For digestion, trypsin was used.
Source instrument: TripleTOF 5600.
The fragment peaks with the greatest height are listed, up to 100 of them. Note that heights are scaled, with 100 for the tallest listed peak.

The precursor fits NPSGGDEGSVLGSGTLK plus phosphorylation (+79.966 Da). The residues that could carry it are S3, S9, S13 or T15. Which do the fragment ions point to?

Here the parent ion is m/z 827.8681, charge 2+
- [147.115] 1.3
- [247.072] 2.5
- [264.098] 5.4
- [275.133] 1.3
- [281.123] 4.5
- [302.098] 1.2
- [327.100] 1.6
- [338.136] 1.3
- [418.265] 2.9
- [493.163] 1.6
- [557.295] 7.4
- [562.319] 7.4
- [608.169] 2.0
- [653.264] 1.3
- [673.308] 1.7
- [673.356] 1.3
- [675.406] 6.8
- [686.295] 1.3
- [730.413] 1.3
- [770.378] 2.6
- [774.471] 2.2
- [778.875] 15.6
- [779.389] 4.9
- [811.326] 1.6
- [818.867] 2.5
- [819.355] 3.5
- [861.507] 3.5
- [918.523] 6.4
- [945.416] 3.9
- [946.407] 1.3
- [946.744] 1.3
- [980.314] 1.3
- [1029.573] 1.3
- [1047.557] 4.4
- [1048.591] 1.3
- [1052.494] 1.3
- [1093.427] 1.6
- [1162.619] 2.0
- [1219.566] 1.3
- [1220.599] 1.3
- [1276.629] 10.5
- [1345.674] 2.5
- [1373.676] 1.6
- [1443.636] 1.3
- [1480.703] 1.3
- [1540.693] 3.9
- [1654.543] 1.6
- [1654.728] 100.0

Fits S3, not S9: y(10)+ at 918.523, y(11)+ at 1047.557 and y(14)+ at 1276.629. The ions y(6)+ at 562.319, y(7)+ at 675.406 and y(14)+ at 1276.629 fit S3 and not S13. For y(6)+ at 562.319, y(7)+ at 675.406 and y(14)+ at 1276.629, S3 gives a match and placement on T15 gives none. It sits on S3: NPS[Phospho]GGDEGSVLGSGTLK.

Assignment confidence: 99%
Assigned peaks: y(1)+ 147.12; y(4)+ 418.27; y(6)+ 562.32; y(7)+ 675.41; y(8)+ 774.47; y(9)+ 861.51; y(10)+ 918.52; y(11)+ 1047.56; y(14)+ 1276.63; y(15)+ 1443.64; y(16)+ 1540.69; b(6)+ 608.17; b(11)+ 1093.43; y(11)-H2O+ 1029.57; y(15)-H3PO4+ 1345.67; b(3)-H3PO4+ 281.12; precursor-H3PO4++ 778.88; precursor-H2O++ 818.87; precursor-NH3++ 819.36; precursor+ 1654.73; internal GDE 302.10